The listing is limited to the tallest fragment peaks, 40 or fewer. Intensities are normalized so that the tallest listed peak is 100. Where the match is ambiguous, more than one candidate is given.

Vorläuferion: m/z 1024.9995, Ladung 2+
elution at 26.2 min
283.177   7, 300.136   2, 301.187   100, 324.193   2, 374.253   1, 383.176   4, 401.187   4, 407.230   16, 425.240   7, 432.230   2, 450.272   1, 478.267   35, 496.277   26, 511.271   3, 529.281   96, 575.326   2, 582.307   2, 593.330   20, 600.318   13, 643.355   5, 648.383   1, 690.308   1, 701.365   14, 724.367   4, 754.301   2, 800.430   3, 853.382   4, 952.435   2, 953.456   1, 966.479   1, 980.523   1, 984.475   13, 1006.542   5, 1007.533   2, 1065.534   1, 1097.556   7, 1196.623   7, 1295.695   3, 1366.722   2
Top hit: YGGEEFAVVLPEDGPDKAR (probable)
Chemical formula: C91H137N23O31
Monoisotopic mass: 2047.9851 Da
Error: -0.3 ppm
Explained intensity: 12%
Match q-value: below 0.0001
Source protein: diguanylate cyclase (MXAN_1525, Q1DC46)
Residues: 272-290
Neutral mass: 2047.984 Da
Residues the ladder does not order: Y1-F6, P11-D13, G14-D16, K17-R19
Peak labels:
984.475 → y9
1196.623 → y11
1097.556 → y10
643.355 → y6
853.382 → b8
1295.695 → y12
1366.722 → y13
952.435 → b9
754.301 → b7
966.479 → y9-H2O
374.253 → y3
1065.534 → b10

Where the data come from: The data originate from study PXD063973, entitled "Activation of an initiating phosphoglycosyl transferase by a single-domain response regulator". The sample was sourced from Myxococcus xanthus DK 1622. Sample details: strain: DK1622 background; material: cells. Digestion protease: trypsin. Spectra from Orbitrap Exploris 480, fragmentation method HCD.